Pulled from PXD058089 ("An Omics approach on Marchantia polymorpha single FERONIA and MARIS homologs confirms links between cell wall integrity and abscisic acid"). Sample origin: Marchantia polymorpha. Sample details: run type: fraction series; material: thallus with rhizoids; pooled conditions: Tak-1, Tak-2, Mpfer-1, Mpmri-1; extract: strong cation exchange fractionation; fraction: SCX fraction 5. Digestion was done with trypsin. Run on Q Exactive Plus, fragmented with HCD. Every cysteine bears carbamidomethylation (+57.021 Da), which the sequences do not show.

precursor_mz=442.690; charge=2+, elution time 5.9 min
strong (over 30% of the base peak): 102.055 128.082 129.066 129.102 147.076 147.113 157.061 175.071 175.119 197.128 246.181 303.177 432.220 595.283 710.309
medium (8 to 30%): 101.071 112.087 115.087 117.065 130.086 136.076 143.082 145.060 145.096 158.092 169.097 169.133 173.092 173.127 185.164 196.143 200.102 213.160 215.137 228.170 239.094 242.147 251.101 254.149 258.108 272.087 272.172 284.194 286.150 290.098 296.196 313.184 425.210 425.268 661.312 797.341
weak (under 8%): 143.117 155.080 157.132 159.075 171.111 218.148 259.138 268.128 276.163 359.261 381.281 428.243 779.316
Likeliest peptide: SSDYEQR, probability 99%
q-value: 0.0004
Order not fixed by the main ion series: none
Annotation:
mz,ion
710.309,y5
147.076,a2
595.283,y4
175.119,y1
175.071,b2
303.177,y2
102.055,imm(E)
432.220,y3
157.061,b2-H2O
136.076,imm(Y)
797.341,y6
272.087,b3-H2O
158.092,y1-NH3
101.071,imm(Q)
290.098,b3
112.087,imm(R-NH3)
286.150,y2-NH3